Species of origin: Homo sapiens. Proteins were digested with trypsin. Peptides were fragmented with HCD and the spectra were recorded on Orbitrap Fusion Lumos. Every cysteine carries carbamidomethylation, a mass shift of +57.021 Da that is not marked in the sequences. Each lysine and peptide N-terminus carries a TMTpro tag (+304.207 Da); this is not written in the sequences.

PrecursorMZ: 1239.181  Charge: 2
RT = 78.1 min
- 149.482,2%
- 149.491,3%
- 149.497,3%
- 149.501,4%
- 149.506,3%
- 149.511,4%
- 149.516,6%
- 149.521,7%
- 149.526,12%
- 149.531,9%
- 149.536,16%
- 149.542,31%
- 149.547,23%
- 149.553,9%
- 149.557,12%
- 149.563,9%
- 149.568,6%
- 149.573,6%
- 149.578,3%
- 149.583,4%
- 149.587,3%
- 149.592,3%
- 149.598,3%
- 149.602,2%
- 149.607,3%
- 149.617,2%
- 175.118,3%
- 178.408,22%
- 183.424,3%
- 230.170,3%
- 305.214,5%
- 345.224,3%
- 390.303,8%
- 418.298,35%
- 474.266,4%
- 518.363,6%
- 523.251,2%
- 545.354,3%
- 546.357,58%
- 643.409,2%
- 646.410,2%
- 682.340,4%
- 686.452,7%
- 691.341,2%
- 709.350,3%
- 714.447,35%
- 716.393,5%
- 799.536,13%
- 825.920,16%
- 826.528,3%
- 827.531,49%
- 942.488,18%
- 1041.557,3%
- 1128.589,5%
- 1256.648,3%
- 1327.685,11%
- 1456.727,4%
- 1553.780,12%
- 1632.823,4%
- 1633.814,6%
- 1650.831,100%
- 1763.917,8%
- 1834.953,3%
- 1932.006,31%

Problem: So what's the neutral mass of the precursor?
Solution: A neutral mass of 2476.347 Da follows from (m/z − 1.00728) × 2.

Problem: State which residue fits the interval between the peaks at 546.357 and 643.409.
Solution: The interval measures 97.052 and matches proline (P), residue mass 97.053.

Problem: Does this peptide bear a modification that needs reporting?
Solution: None.

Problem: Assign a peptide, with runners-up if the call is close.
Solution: LQPALPPEAQSVPELEEVAR
Confidence in the match: 99%

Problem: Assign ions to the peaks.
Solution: 175.12 (y1); 305.21 (intact tag); 345.22 (y3); 390.30 (a1); 418.30 (b1); 474.27 (y4); 518.36 (a2); 523.25 (internal-PPEAQ); 546.36 (b2); 643.41 (b3); 686.45 (a4); 714.45 (b4); 716.39 (y6); 799.54 (a5); 825.92 (y15²⁺); 827.53 (b5); 942.49 (y8); 1041.56 (y9); 1128.59 (y10); 1256.65 (y11); 1327.69 (y12); 1456.73 (y13); 1553.78 (y14); 1632.82 (y15-H2O); 1633.81 (y15-NH3); 1650.83 (y15); 1763.92 (y16); 1834.95 (y17); 1932.01 (y18)